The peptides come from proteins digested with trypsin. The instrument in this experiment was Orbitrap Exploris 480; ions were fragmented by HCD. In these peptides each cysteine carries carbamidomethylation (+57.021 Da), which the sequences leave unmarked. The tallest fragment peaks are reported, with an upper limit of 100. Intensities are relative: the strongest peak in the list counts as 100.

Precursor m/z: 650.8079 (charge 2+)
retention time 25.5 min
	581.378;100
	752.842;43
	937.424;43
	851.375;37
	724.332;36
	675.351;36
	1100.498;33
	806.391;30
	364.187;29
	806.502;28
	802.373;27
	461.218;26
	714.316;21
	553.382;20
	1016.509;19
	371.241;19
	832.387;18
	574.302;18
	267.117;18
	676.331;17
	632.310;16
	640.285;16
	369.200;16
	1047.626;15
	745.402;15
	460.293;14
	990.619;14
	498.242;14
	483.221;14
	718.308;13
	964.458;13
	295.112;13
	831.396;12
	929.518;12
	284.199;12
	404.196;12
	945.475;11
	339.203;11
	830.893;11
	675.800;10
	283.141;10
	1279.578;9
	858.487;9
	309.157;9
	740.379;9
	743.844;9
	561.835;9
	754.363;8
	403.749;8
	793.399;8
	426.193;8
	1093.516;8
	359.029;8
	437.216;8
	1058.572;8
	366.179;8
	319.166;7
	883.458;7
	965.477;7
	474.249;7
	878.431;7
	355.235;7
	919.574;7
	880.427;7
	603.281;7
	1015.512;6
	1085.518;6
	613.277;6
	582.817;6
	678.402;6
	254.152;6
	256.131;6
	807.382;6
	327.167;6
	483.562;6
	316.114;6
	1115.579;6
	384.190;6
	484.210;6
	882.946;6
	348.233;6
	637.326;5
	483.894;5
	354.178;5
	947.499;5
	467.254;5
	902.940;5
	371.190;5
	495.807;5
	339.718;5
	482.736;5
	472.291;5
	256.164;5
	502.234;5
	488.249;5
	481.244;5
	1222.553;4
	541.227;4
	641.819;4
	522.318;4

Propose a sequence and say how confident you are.
SLYMMTLGCPK (very high)

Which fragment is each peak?
364.187  b3
404.196  y3
461.218  y4
574.302  y5
675.351  y6
806.391  y7
937.424  y8
1100.498  y9

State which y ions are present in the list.
y3, y4, y5, y6, y7, y8 and y9.

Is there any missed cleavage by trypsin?
No.